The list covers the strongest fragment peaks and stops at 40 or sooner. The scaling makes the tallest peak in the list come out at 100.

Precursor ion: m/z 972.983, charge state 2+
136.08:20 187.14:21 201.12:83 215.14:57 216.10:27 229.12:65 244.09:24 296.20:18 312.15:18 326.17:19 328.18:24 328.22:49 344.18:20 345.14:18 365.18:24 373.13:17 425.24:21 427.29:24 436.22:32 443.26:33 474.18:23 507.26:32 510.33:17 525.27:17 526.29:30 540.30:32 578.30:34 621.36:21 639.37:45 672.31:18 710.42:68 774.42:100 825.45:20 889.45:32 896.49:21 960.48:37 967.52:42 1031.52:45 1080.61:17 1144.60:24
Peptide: DLVTNEEIAADPVAAAM(+15.99)AK [0.99]
Molecular formula: C82H137N21O31S | Matched intensity: 70% | Bonds covered: 12 of 18 | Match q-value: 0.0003 | Precursor neutral mass: 1943.951 Da | Residues whose order the peaks leave open: D1-L2, T4-E6, P12-V13, M17-K19
Peak identities:
136.08 20 ?
187.14 21 ?
201.12 83 a2
215.14 57 ?
216.10 27 int(TN)
229.12 65 b2
244.09 24 int(NE)
296.20 18 ?
312.15 18 int(DPV)
326.17 19 ?
328.18 24 b3
328.22 49 ?
344.18 20 ?
345.14 18 int(TNE)
365.18 24 y3
373.13 17 int(NEE)
425.24 21 ?
427.29 24 ?
436.22 32 y4
443.26 33 y5-CH4SO
474.18 23 int(TNEE)
507.26 32 y5
510.33 17 ?
525.27 17 b5-H2O
526.29 30 ?
540.30 32 ?
578.30 34 y6
621.36 21 ?
639.37 45 ?
672.31 18 b6
710.42 68 y8-CH4SO
774.42 100 y8
825.45 20 y9-CH4SO
889.45 32 y9
896.49 21 y10-CH4SO
960.48 37 y10
967.52 42 y11-CH4SO
1031.52 45 y11
1080.61 17 y12-CH4SO
1144.60 24 y12

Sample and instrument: Sample details: organism: human gut metagenome; material: feces. The protein sample was treated with trypsin for digestion. Spectra were acquired on Q Exactive HF.